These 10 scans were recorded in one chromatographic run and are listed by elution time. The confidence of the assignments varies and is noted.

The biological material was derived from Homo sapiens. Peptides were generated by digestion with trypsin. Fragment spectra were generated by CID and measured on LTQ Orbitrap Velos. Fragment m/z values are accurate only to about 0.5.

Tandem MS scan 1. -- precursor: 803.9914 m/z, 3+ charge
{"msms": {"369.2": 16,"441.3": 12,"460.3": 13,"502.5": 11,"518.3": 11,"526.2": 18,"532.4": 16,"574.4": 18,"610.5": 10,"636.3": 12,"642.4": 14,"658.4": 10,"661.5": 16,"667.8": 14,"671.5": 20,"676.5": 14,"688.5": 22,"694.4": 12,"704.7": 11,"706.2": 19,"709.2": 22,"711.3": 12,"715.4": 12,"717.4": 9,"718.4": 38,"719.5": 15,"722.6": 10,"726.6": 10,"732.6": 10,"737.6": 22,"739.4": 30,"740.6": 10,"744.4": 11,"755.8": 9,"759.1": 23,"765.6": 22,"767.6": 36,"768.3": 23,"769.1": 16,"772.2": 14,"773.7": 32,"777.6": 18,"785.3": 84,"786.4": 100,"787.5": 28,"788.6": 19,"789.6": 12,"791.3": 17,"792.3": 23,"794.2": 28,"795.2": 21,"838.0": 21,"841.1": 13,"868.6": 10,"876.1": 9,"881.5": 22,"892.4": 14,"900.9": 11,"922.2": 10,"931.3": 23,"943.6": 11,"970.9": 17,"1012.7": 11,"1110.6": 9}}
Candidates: unidentified
Observed mass: 2408.952 Da

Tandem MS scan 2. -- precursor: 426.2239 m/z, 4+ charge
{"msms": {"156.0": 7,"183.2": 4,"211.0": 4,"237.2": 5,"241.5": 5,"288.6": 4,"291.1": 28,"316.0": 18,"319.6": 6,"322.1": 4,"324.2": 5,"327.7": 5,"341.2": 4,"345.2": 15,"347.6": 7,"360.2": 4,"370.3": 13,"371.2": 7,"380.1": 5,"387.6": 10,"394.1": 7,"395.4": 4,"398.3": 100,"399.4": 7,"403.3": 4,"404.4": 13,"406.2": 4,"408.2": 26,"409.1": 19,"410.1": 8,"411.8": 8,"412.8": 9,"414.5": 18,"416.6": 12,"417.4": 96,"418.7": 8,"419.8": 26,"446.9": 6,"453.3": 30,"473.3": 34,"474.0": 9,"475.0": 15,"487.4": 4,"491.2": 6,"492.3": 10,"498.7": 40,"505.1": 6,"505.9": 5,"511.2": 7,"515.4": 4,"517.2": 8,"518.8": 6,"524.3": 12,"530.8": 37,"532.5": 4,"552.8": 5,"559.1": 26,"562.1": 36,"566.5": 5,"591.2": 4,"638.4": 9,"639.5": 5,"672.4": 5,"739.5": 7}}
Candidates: no confident match
Observed mass: 1700.866 Da

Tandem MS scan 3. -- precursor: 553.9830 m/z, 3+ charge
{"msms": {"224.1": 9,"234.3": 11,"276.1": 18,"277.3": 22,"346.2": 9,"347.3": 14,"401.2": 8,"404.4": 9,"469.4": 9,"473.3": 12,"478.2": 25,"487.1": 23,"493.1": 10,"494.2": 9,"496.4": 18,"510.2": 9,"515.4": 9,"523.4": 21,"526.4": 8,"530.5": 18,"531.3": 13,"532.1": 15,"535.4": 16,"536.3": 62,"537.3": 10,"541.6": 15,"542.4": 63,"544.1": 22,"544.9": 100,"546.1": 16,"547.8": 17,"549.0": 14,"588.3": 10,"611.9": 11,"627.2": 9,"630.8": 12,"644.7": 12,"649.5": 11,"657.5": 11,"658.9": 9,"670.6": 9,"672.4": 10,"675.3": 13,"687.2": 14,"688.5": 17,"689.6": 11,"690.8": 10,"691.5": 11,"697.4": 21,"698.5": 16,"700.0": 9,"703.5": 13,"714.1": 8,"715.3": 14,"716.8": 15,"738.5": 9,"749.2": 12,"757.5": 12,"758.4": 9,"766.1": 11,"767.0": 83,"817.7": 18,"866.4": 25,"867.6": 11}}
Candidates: {"KGQSSINKEEVILSK": "more likely than not"}
Observed mass: 1658.927 Da
Peak identities: 234.3 = y2, 347.3 = y3, 688.5 = y6, 817.7 = y7, 473.3 = y8^2+, 530.5 = y9^2+, 715.3 = b7, 487.1 = b9^2+, 657.5 = b12^2+, 714.1 = b13^2+, 542.4 = b10-H2O^2+ or y5-NH3, 757.5 = b14^2+ or y14-H2O^2+

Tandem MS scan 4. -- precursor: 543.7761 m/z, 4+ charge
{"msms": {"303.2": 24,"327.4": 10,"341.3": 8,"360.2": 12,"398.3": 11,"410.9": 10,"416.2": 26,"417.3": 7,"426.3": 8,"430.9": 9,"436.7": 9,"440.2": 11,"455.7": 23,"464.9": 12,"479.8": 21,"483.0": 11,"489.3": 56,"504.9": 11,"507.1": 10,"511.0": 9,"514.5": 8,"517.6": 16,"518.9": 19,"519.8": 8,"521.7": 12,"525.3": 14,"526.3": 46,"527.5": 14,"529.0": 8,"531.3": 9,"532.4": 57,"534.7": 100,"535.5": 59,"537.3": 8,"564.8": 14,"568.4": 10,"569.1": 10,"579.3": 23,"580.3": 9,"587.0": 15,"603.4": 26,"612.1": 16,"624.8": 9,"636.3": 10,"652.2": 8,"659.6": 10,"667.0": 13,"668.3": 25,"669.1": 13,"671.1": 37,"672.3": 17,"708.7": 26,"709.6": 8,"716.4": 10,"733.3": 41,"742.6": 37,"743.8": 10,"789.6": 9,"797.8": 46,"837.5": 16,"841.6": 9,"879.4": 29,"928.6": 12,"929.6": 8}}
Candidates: {"KLEERDGHAVSIEEYLQR": "highly likely"}
Formula: C93H150N28O32
Backbone bonds with an ion: 8 of 17
Observed mass: 2171.075 Da
Order not shown by the fragments: K1-A9, Q17-R18
Peak identities: 303.2 = y2, 416.2 = y3, 579.3 = y4, 837.5 = y6, 569.1 = y9^2+, 518.9 = b9^2+, 568.4 = b10^2+, 612.1 = b11^2+, 733.3 = b13^2+, 489.3 = b13^3+, 797.8 = b14^2+, 532.4 = b14^3+, 398.3 = y3-H2O, 417.3 = y3 iso1, 580.3 = y4 iso1

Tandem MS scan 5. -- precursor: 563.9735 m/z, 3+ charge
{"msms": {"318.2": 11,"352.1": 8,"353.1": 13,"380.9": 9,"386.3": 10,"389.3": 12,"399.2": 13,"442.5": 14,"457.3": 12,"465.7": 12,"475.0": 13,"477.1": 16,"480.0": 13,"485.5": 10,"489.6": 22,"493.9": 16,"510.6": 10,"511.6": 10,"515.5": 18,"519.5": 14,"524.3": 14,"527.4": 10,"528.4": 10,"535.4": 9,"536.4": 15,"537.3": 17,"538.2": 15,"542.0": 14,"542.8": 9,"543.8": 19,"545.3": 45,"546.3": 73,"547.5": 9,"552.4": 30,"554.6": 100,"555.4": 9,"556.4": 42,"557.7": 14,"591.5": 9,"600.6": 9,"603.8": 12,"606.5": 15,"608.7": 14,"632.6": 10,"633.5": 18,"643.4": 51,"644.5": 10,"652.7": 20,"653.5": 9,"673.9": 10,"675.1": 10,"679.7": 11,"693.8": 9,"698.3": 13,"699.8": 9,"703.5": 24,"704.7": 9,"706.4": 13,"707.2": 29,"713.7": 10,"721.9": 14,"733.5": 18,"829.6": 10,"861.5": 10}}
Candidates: unassigned
Observed mass: 1688.899 Da

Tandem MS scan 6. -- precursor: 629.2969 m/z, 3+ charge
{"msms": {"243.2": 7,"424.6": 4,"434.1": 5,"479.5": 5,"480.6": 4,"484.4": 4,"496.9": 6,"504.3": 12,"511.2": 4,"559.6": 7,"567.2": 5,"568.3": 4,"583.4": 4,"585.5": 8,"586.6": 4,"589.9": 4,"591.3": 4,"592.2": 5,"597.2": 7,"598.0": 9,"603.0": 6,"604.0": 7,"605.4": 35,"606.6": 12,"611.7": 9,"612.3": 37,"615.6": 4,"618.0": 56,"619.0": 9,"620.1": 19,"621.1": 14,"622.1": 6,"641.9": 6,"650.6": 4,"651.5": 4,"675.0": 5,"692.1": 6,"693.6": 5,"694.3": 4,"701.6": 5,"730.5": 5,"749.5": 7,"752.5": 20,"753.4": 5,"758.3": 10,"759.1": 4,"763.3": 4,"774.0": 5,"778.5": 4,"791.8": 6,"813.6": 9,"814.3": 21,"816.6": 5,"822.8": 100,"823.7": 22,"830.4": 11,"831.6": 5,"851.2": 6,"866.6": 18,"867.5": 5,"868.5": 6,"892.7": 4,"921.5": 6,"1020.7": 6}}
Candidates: {"NQEEYKEVNFTSELR": "highly likely"}
Formula: C81H124N22O30
Backbone bonds with an ion: 9 of 14
Observed mass: 1884.869 Da
Order not shown by the fragments: N1-Q2, K6-E7, S12-R15
Peak identities: 504.3 = y4, 605.4 = y5, 752.5 = y6, 866.6 = y7, 611.7 = y10^2+, 693.6 = y11^2+, 758.3 = y12^2+, 822.8 = y13^2+, 243.2 = b2, 921.5 = b7, 1020.7 = b8, 692.1 = b11^2+, 813.6 = y13-H2O^2+, 753.4 = y6 iso1, 867.5 = y7 iso1

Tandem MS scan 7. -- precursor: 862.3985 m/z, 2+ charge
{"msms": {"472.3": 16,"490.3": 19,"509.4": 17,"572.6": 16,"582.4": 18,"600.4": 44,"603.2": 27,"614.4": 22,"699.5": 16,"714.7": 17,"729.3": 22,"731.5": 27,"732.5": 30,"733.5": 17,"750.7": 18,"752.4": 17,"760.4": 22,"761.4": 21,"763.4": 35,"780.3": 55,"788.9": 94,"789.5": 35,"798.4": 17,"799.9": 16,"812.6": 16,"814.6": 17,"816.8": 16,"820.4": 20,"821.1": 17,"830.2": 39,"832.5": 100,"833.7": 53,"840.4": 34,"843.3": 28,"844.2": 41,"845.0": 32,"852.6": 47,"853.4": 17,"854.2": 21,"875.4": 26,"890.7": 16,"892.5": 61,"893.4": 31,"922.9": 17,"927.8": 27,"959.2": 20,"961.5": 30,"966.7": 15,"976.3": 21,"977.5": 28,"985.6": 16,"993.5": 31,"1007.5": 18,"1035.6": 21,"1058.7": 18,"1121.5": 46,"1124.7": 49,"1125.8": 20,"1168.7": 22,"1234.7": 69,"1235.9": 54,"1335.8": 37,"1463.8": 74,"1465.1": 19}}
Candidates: unidentified
Observed mass: 1722.782 Da

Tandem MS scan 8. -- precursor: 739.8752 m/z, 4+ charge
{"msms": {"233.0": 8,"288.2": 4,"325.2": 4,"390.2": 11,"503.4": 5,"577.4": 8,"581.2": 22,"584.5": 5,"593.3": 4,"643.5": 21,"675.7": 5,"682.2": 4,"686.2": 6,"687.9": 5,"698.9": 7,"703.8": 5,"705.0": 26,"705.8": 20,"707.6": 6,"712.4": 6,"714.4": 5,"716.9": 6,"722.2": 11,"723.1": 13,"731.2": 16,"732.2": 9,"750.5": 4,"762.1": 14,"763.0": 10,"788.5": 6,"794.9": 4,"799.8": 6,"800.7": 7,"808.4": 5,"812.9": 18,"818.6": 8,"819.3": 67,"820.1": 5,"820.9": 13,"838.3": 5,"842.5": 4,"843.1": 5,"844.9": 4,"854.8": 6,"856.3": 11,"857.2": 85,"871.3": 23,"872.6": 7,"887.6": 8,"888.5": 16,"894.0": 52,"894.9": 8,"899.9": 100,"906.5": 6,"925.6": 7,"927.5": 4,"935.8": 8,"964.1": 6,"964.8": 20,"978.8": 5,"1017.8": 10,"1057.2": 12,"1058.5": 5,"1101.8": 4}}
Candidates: {"FLELGNGLGEGEGPSSHPLGFHFPVHPK": "highly likely"}
Formula: C137H198N36O38
Backbone bonds with an ion: 11 of 27
Observed mass: 2955.472 Da
Order not shown by the fragments: F1-L2, G5-N6, G9-E10, P14-F23, P24-K28
Peak identities: 577.4 = y5, 842.5 = y15^2+, 871.3 = y16^2+, 581.2 = y16^3+, 935.8 = y17^2+, 964.1 = y18^2+, 1057.2 = y20^2+, 762.1 = y22^3+, 899.9 = y26^3+, 390.2 = b3, 503.4 = b4, 731.2 = b7, 714.4 = b7-NH3, 732.2 = b7 iso1

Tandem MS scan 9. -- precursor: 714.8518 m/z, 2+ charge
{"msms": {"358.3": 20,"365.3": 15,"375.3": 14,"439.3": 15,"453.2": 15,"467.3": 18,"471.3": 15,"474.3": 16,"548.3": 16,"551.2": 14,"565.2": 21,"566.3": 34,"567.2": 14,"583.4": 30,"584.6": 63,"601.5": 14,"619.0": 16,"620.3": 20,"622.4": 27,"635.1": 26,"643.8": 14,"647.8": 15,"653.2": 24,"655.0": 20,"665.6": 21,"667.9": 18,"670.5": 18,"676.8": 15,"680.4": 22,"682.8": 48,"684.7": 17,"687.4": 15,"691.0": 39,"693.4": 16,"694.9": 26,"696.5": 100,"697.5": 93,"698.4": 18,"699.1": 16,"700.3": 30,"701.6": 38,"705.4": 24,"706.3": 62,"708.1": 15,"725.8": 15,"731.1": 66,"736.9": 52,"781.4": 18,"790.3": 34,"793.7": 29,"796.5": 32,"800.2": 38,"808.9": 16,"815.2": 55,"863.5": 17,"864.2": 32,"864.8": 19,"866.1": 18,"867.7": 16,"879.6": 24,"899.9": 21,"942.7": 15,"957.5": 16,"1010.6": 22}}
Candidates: unknown
Observed mass: 1427.689 Da

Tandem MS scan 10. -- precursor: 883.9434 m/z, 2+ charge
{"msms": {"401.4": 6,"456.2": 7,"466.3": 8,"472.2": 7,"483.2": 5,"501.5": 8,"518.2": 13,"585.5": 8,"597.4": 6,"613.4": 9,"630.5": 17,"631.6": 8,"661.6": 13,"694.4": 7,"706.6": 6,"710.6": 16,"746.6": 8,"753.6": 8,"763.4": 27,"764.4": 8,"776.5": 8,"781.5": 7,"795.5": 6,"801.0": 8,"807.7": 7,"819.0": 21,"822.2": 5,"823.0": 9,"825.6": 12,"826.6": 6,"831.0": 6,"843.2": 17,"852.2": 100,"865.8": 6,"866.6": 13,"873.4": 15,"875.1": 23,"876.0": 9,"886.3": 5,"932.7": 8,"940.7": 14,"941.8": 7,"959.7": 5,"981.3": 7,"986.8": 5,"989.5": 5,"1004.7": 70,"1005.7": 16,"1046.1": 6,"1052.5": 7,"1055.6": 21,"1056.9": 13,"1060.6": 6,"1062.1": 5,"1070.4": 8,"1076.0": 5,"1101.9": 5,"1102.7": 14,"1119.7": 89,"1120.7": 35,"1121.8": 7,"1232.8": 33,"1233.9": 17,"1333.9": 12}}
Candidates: not identified
Observed mass: 1765.872 Da